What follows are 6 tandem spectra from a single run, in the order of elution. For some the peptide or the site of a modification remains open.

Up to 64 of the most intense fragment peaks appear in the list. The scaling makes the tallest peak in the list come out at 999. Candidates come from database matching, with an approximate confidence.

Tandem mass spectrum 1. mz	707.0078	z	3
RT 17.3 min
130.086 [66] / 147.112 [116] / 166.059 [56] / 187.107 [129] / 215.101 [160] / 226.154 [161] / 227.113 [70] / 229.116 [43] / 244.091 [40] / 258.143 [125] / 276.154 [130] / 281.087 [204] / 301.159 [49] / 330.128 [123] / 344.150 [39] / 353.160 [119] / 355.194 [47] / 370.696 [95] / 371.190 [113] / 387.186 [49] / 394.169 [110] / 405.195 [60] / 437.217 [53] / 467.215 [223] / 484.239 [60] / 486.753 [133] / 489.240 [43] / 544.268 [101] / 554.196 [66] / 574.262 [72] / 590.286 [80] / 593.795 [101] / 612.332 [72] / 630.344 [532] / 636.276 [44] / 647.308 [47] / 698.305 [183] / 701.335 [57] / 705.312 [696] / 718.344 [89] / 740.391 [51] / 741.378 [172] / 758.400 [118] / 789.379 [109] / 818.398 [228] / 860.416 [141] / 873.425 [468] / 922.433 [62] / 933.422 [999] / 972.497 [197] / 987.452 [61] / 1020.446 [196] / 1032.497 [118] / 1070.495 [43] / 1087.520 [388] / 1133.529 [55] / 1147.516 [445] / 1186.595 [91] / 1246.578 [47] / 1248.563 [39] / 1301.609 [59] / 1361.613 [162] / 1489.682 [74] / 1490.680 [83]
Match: [Carbamidomethyl]-SRTSTDLDVDVDQPKEEK
ID confidence: 0.70
Assigned peaks:
130.086 y1-NH3
147.112 y1
187.107 int(DV-CO)
215.101 int(DV)
226.154 int(PK)
229.116 int(DL)
244.091 int(DQ)
258.143 y2-H2O
276.154 y2
301.159 b2
330.128 int(DVD)
344.150 b6-H2O++
353.160 b6++
355.194 int(PKE)
370.696 y6-H2O++
371.190 y6-NH3++
387.186 y3-H2O
405.195 y3
437.217 y7++
467.215 b8++
484.239 int(PKEE)
486.753 y8++
489.240 b4
544.268 y9++
574.262 b10++
590.286 b5
593.795 y10++
612.332 y5-H2O
630.344 y5
701.335 p-NH3+++
705.312 b6
740.391 y6-H2O
741.378 y6-NH3
758.400 y6
818.398 b7
873.425 y7
922.433 b16++
933.422 b8
972.497 y8
1032.497 b9
1070.495 y9-NH3
1087.520 y9
1147.516 b10
1186.595 y10
1246.578 b11
1301.609 y11
1361.613 b12
1489.682 b13
1490.680 b13 13C

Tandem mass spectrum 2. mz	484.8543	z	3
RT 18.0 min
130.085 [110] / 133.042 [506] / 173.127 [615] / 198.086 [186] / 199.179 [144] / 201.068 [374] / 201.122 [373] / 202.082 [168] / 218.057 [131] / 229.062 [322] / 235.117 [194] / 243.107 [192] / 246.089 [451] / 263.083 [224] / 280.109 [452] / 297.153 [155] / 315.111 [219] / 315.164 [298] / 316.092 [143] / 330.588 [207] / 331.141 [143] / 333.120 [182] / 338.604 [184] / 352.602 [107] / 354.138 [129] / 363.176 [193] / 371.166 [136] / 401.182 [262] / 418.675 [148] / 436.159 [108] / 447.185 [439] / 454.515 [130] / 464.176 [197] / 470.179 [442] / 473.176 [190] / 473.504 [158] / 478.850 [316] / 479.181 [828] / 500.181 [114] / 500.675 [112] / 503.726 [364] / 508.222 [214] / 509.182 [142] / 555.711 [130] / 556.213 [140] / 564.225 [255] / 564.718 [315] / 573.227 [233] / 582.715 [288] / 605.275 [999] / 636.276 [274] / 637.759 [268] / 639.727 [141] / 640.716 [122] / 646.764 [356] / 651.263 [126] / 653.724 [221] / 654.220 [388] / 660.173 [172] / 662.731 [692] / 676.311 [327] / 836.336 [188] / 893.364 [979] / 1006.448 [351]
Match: not identified

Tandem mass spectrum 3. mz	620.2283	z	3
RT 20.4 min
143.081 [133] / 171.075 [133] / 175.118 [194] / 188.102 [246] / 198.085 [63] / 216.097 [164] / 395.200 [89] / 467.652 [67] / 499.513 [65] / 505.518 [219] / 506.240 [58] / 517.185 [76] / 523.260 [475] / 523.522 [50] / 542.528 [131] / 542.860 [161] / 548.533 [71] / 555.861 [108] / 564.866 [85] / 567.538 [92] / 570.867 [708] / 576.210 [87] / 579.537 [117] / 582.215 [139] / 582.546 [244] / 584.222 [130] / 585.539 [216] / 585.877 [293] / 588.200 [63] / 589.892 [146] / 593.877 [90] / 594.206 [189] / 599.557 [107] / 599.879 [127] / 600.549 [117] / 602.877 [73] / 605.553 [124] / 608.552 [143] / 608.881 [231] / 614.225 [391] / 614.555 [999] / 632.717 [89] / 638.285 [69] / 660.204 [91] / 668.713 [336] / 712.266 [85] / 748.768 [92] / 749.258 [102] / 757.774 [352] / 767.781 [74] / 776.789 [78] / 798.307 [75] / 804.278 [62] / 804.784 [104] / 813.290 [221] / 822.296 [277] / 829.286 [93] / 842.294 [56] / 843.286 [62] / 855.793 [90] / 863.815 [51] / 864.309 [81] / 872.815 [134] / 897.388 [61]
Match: unidentified

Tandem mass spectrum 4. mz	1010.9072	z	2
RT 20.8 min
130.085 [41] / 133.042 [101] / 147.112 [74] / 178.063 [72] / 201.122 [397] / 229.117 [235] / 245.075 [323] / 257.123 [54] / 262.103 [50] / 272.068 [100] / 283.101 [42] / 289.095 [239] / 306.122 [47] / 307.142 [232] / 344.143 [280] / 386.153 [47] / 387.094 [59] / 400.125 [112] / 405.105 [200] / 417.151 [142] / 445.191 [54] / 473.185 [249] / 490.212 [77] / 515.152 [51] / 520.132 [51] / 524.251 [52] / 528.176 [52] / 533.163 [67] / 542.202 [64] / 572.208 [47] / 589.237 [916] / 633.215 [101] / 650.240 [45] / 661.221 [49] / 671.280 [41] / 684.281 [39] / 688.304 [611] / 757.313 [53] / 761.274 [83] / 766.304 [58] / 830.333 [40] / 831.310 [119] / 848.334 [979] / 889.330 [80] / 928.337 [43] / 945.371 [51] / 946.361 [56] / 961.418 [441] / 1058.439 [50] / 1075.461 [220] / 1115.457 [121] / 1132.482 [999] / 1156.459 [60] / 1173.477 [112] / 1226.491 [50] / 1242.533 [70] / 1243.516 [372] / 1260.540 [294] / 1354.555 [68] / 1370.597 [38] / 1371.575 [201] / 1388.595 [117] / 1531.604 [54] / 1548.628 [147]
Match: DIDEC[Carbamidomethyl]QQGNLC[Carbamidomethyl]VN[Ammonia-loss]GQC[Carbamidomethyl]K
ID confidence: 0.40
Other possibilities: DIDEC[Carbamidomethyl]QQGNLC[Carbamidomethyl]VNGQ[Ammonia-loss]C[Carbamidomethyl]K (0.30)
Assigned peaks under the best match:
130.085 y1-NH3
133.042 imm C(cam)
147.112 y1
201.122 a2
229.117 b2
245.075 int(DE)
257.123 int(QQ)
283.101 int(N[Ammonia-loss]GQ)
289.095 int(C[Carbamidomethyl]Q)
307.142 y2
344.143 b3
387.094 int(DEC[Carbamidomethyl]-H2O)
405.105 int(DEC[Carbamidomethyl])
417.151 int(C[Carbamidomethyl]QQ)
445.191 a4
473.185 b4
533.163 int(DEC[Carbamidomethyl]Q)
572.208 y5-NH3
589.237 y5
633.215 b5
671.280 y6-NH3
688.304 y6
761.274 b6
766.304 y13-NH3++
830.333 y14-H2O++
831.310 y7-NH3
848.334 y7
889.330 b7
928.337 b8-H2O
946.361 b8
961.418 y8
1058.439 y9-NH3
1075.461 y9
1115.457 y10-NH3
1132.482 y10
1156.459 b10-NH3
1173.477 b10
1243.516 y11-NH3
1260.540 y11
1371.575 y12-NH3
1388.595 y12
1531.604 y13-NH3
1548.628 y13

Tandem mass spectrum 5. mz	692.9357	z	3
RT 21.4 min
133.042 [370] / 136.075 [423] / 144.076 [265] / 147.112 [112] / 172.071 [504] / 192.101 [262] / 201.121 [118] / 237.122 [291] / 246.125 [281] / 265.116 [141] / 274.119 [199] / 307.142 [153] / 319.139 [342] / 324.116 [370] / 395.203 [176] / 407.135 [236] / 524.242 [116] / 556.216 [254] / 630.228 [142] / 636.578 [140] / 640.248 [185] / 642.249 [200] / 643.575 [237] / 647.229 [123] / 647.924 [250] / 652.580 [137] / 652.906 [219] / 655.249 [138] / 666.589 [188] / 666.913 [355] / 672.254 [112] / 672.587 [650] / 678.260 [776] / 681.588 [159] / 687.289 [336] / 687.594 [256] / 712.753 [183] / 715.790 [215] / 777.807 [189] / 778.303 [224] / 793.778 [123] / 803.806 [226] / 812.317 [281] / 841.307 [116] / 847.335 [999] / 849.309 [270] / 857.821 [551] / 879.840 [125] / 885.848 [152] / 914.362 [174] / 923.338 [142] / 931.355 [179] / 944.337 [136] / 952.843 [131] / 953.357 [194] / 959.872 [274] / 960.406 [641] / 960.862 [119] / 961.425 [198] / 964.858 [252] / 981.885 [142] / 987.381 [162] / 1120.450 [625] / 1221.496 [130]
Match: NGFC[Carbamidomethyl]LNTRPGYEC[Carbamidomethyl]YC[Carbamidomethyl]K and a calcium ion in place of two protons (+37.947 Da), position not fixed by the fragments
ID confidence: 0.40
Assigned peaks:
133.042 imm C(cam)
136.075 imm Y
144.076 a2
147.112 y1
172.071 b2
307.142 y2
319.139 b3
630.228 y4
715.790 b12-NH3++
879.840 y13++
885.848 b14++
953.357 y14++
981.885 y15++

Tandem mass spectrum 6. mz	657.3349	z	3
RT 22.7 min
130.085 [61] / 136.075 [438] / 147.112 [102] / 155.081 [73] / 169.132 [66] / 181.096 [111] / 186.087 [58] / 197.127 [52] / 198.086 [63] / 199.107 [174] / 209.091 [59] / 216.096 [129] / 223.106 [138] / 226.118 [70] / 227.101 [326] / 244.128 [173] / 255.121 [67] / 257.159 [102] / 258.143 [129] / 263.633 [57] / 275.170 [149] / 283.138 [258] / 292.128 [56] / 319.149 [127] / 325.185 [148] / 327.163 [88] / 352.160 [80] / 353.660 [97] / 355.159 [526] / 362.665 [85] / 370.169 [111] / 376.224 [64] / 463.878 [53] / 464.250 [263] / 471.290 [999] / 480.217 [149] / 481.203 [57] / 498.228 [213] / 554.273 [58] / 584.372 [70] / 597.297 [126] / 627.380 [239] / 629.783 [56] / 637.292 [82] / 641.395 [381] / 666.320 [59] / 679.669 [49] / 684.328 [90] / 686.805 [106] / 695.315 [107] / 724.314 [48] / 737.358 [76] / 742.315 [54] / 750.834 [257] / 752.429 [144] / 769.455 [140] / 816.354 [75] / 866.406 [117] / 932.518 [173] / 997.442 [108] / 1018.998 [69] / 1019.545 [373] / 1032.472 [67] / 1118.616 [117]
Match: [Delta:H(2)C(2)]-EAQPGQSQVSYQGLPVQK
ID confidence: 0.90
Theoretical neutral mass: 1968.9905 Da
Precursor error: -3.9 ppm
Share of listed intensity explained: 66%
Assigned peaks:
130.085 y1-NH3
136.075 imm Y
147.112 y1
155.081 int(PG)
169.132 int(PV-CO)
186.087 int(GQ)
197.127 int(PV)
198.086 int(QS-H2O)
199.107 a2
209.091 b2-H2O
216.096 int(QS)
226.118 int(QP)
227.101 b2
257.159 y2-H2O
258.143 y2-NH3
275.170 y2
283.138 int(QPG)
292.128 int(YQ)
325.185 int(PVQ)
327.163 a3
355.159 b3
370.169 int(PGQS)
471.290 y4
498.228 int(PGQSQ)
584.372 y5
597.297 int(PGQSQV)
637.292 b6
641.395 y6
752.429 y7-NH3
769.455 y7
932.518 y8
1019.545 y9
1118.616 y10

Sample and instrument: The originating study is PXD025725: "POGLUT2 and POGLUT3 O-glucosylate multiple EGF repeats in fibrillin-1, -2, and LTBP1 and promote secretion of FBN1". Sample species: Homo sapiens. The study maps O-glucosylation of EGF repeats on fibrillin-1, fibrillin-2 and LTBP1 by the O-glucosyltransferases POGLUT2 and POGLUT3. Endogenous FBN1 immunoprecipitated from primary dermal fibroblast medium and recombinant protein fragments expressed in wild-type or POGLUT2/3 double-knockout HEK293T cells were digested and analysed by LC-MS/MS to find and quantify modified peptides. Experimental condition: strain: HEK293T; material: recombinant protein purified from conditioned medium; genotype: wild type; protein: LTBP1. Digestion protease: trypsin. Recorded with HCD fragmentation (instrument: Q Exactive).